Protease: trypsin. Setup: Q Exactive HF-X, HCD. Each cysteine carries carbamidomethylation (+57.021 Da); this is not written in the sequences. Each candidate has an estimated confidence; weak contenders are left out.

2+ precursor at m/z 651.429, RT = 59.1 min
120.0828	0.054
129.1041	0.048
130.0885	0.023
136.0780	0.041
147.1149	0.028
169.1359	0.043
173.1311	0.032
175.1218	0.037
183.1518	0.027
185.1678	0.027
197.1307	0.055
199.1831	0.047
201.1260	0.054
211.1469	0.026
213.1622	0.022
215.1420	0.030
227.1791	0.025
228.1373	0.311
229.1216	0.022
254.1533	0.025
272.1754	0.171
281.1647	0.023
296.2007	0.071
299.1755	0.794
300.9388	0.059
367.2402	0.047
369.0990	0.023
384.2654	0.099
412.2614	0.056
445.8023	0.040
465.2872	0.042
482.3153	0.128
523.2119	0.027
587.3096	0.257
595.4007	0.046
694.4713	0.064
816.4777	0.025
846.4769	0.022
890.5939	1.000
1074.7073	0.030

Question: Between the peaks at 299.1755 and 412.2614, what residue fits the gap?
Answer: Here the gap is 113.0859, a match for leucine or isoleucine (L/I) with its residue mass of 113.0841.

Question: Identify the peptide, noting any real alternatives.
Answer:
#1 INAIPVVIPPLR, confident, 98%

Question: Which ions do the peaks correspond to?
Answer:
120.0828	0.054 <?>
129.1041	0.048 <?>
130.0885	0.023 <?>
136.0780	0.041 <?>
147.1149	0.028 <?>
169.1359	0.043 <int PV-CO>
173.1311	0.032 <?>
175.1218	0.037 <y_1>
183.1518	0.027 <int IP-CO>
185.1678	0.027 <int VI-CO>
197.1307	0.055 <int PV>
199.1831	0.047 <?>
201.1260	0.054 <?>
211.1469	0.026 <int IP>
213.1622	0.022 <int VI>
215.1420	0.030 <?>
227.1791	0.025 <?>
228.1373	0.311 <b_2>
229.1216	0.022 <?>
254.1533	0.025 <?>
272.1754	0.171 <?>
281.1647	0.023 <b_3-H2O>
296.2007	0.071 <int PVV>
299.1755	0.794 <b_3>
300.9388	0.059 <?>
367.2402	0.047 <?>
369.0990	0.023 <?>
384.2654	0.099 <a_4>
412.2614	0.056 <b_4>
445.8023	0.040 <y_8^2>
465.2872	0.042 <y_4-NH3>
482.3153	0.128 <y_4>
523.2119	0.027 <?>
587.3096	0.257 <?>
595.4007	0.046 <y_5>
694.4713	0.064 <y_6>
816.4777	0.025 <?>
846.4769	0.022 <?>
890.5939	1.000 <y_8>
1074.7073	0.030 <?>

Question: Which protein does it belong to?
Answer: Sigma 54-interacting transcriptional regulator (RAK27_00905, A0AAW9JXY5, Carnobacterium maltaromaticum), residues 300 to 311.

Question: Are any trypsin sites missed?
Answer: None present.